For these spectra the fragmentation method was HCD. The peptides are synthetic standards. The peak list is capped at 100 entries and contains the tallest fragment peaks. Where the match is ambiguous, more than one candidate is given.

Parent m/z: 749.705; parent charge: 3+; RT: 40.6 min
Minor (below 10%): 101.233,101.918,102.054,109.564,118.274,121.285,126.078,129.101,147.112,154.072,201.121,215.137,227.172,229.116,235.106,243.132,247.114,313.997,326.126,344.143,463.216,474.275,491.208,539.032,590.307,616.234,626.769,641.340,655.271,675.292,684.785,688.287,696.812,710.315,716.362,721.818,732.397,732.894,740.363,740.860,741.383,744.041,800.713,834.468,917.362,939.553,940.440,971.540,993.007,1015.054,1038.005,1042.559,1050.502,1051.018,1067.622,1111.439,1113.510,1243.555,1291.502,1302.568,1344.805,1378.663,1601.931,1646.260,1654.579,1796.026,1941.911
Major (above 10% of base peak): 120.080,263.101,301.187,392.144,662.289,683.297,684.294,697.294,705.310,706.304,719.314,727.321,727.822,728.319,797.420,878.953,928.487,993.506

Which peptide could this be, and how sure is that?
#1 FDEVYEALTHAHPNLTVYK | 0.99

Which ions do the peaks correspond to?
{"102.054": "imm(E)", "120.080": "imm(F)", "129.101": "y1-H2O", "147.112": "y1", "235.106": "a2", "263.101": "b2", "344.143": "internal DEV", "392.144": "b3", "463.216": "a4", "491.208": "b4", "590.307": "y10(2+)", "732.894": "y13(2+)", "744.041": "prec-NH3(3+)", "797.420": "y14(2+)", "834.468": "y7", "878.953": "y15(2+)", "928.487": "y16(2+)", "971.540": "y8", "993.007": "y17(2+)", "993.506": "y17(2+) M+1", "1042.559": "y9", "1051.018": "b18(2+)"}

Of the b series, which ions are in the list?
b2, b3, b4 and b18.